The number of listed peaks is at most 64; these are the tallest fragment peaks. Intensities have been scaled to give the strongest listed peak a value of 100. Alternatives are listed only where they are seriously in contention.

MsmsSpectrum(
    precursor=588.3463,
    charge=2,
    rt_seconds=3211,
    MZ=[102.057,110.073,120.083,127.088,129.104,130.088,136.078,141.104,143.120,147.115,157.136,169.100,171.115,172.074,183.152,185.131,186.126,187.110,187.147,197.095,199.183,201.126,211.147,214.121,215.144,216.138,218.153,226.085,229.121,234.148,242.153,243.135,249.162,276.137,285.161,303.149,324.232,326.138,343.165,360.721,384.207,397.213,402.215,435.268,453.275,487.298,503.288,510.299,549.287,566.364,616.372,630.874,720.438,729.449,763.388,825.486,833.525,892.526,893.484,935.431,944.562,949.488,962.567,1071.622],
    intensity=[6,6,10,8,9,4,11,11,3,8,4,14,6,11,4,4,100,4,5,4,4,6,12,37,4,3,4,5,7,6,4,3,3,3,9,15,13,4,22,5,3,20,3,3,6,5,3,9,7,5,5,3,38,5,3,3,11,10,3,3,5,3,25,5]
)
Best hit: NVELPLIYSK (confident)
Modified residues: none
Annotated peaks: 147.115 y1 | 234.148 y2 | 397.213 y3 | 510.299 y4 | 720.438 y6 | 360.721 y6^2 | 833.525 y7 | 962.567 y8 | 214.121 b2 | 343.165 b3 | 129.104 y1-18 | 130.088 y1-17 | 216.138 y2-18 | 944.562 y8-18 | 197.095 b2-17 | 326.138 b3-17 | 186.126 a2 | 183.152 LP-28 internal | 201.126 VE-28 internal | 211.147 LP internal | 229.121 VE internal | 243.135 EL internal | 324.232 LPL internal | 453.275 ELPL internal | 487.298 PLIY internal | 102.057 Imm-E | 136.078 Imm-Y
Probable second peptide in the scan: NGIYIIDLQK (2+, m/z 588.84): 172.074 b2 | 285.161 b3 | 503.288 y4 | 616.372 y5 | 892.526 y7

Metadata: Sample details: material: bacterial cells; medium: meat simulation medium; time: exponential growth phase. Protease: trypsin. Fragment spectra were generated by HCD and measured on Q Exactive HF-X.